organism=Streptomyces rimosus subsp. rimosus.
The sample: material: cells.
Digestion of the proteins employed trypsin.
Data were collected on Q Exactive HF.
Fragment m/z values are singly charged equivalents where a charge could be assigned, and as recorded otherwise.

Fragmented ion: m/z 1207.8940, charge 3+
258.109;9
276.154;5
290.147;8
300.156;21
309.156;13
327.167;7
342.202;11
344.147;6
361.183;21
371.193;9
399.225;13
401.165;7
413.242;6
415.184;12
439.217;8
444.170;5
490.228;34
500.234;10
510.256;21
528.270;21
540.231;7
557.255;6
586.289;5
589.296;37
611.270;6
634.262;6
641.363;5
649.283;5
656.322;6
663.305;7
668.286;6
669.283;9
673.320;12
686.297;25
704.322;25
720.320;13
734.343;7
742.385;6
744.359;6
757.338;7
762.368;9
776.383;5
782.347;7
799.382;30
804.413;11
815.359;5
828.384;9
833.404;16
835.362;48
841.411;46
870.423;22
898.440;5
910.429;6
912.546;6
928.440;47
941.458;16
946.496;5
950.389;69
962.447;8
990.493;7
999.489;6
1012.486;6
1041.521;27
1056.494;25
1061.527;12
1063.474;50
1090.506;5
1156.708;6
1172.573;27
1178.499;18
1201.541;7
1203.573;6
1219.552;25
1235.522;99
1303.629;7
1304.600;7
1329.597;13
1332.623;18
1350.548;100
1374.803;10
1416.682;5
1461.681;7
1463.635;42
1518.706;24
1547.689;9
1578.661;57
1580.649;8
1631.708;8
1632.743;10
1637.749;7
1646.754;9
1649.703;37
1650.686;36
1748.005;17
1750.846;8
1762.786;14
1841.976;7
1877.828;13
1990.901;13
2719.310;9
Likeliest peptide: LEQEGEIAADYLEGLLDIADLDGDIDMDVEADR
Posterior probability: 99%
Other candidates: n/a
Molecular formula: C153H241N37O62S
Calculated monoisotopic mass: 3620.6563 Da
Matched intensity: 62%
Observed mass: 3620.660 Da
Residues whose order the peaks leave open: L1-Q3, D32-R33
Peak assignments: 290.147 = y2 +DR, 361.183 = y3 +A, 490.228 = y4 +E, 589.296 = y5 +V, 704.322 = y6 +D, 835.362 = y7 +M, 950.389 = y8 +D, 1063.474 = y9 +I, 1178.499 = y10 +D, 1235.522 = y11 +G, 1350.548 = y12 +D, 1463.635 = y13 +L, 1578.661 = y14 +D, 1649.703 = y15 +A, 1762.786 = y16 +I, 1877.828 = y17 +D, 1990.901 = y18 +L, 371.193 = b3 +LEQ, 500.234 = b4 +E, 557.255 = b5 +G, 686.297 = b6 +E, 799.382 = b7 +I, 870.423 = b8 +A, 941.458 = b9 +A, 1056.494 = b10 +D, 1219.552 = b11 +Y, 1332.623 = b12 +L, 1461.681 = b13 +E, 1518.706 = b14 +G, 344.147 = y6-NH3²⁺, 540.231 = b5-NH3, 668.286 = b6-H2O, 1201.541 = b11-H2O, 258.109 = EQ internal, 300.156 = GEI internal, 342.202 = LLD internal, 399.225 = GLLD internal, 401.165 = DLDG internal, 413.242 = LEGL internal, 415.184 = DIAD internal, 444.170 = EQEG internal